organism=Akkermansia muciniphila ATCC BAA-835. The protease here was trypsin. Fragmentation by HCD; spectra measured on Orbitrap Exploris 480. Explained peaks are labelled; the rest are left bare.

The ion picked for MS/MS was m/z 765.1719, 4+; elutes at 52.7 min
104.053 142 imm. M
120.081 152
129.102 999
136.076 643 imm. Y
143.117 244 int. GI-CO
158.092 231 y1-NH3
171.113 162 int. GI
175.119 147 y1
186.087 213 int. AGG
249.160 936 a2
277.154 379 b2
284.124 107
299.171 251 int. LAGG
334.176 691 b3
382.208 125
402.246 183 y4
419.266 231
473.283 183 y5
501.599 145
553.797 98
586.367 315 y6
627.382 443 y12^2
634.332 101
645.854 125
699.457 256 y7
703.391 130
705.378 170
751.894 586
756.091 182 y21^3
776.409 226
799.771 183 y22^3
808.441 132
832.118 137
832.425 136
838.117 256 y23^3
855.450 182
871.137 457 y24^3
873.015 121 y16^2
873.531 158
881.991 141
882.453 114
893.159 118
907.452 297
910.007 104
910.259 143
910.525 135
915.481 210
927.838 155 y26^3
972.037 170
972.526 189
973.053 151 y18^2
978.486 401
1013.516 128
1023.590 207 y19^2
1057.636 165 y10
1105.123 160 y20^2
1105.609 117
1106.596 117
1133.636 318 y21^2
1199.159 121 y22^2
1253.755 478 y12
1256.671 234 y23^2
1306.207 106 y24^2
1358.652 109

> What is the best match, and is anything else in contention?
  LYGIVDMGYTAEHQLLPVTEKLLAGGLR 90%